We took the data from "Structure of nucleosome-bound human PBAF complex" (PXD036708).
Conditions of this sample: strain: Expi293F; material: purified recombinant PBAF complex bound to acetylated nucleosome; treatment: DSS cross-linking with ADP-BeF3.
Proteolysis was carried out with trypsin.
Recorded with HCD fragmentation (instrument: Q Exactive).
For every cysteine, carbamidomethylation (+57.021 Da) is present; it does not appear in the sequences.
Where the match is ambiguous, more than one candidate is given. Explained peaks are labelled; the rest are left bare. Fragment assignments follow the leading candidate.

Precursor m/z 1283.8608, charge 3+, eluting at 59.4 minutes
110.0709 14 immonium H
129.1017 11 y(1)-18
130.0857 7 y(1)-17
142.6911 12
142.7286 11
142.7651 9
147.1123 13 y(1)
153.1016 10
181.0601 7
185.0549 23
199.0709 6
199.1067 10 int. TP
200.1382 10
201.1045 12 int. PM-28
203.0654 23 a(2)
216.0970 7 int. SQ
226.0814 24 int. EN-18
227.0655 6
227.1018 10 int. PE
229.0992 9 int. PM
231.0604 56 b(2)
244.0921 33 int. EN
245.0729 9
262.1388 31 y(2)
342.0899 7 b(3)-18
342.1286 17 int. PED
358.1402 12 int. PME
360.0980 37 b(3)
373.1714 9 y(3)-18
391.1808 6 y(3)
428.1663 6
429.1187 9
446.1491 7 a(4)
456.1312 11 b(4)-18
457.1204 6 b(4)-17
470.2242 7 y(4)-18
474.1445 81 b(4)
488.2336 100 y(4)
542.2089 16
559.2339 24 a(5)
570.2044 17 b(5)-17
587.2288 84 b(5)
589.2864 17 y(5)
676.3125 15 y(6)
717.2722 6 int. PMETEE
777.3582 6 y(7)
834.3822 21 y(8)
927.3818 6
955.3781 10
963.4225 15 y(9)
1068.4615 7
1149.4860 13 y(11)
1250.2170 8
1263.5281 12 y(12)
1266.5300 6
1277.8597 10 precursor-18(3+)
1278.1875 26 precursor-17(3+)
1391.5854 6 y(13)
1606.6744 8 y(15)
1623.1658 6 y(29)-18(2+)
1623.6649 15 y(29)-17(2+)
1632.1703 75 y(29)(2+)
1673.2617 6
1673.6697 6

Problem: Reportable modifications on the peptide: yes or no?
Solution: No reportable modification.

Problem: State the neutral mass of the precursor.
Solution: With 1.00728 as the proton mass, (m/z − 1.00728) × 3 = 3848.561 Da.

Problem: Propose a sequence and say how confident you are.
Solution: DDENIPMETEETHLEETTESQQNGEEGTSTPEDK
Match confidence: 99%
Close rivals: nothing close

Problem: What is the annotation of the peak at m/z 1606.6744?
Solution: m/z 1606.6744 is labelled y(15), which refers to the last 15 residues (SQQNGEEGTSTPEDK), charge 1+.

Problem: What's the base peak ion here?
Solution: mz=488.2336; ion=y(4); description=the last 4 residues (PEDK), charge 1+